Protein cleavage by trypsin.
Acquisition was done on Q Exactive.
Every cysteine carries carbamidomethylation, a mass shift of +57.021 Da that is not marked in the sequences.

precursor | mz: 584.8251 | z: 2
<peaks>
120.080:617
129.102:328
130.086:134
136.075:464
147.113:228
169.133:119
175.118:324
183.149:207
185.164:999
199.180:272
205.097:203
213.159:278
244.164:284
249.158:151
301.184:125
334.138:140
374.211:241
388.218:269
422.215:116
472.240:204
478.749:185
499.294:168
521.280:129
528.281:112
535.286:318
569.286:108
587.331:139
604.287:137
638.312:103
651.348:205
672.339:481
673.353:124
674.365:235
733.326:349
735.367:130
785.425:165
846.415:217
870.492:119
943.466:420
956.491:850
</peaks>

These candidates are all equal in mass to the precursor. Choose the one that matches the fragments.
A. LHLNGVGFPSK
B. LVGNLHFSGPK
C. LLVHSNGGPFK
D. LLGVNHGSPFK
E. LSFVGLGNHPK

Option: B; peptide: LVGNLHFSGPK. b and y ions matched in the spectrum: 3 for A, 11 for B, 3 for C, 4 for D and 3 for E.

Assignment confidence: 99%
Ion assignments: [(120.080, "Imm-F"), (129.102, "y1-H2O"), (130.086, "y1-NH3"), (147.113, "y1"), (185.164, "a2"), (213.159, "b2"), (244.164, "y2"), (301.184, "y3"), (388.218, "y4"), (422.215, "int GNLH"), (478.749, "y9 2+"), (528.281, "y10 2+"), (535.286, "y5"), (672.339, "y6"), (785.425, "y7"), (956.491, "y9")]